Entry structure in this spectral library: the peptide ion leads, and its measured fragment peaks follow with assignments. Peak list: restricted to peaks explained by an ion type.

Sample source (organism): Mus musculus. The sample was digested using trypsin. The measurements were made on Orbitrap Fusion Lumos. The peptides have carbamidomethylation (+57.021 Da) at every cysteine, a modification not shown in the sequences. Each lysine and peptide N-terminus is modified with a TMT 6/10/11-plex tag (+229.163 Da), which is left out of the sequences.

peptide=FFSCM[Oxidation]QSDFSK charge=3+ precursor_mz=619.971
m/z 120.081 I 368 "F immonium"
m/z 133.043 I 149 "C(cam) immonium"
m/z 230.171 I 999 "whole tag"
m/z 349.245 I 101 "a1"
m/z 376.277 I 984 "y1"
m/z 377.240 I 343 "b1"
m/z 463.309 I 708 "y2"
m/z 496.314 I 87 "a2"
m/z 524.309 I 378 "b2"
m/z 583.346 I 107 "a3"
m/z 592.367 I 424 "y3-H2O"
m/z 593.330 I 162 "b3-H2O"
m/z 610.378 I 392 "y3"
m/z 611.341 I 475 "b3"
m/z 725.405 I 262 "y4"
m/z 743.377 I 328 "a4"
m/z 753.361 I 82 "b4-H2O"
m/z 771.372 I 416 "b4"
m/z 812.437 I 219 "y5"
m/z 854.409 I 71 "b5-CH4SO"
m/z 923.469 I 70 "y6-NH3"
Certainty: very high, 99%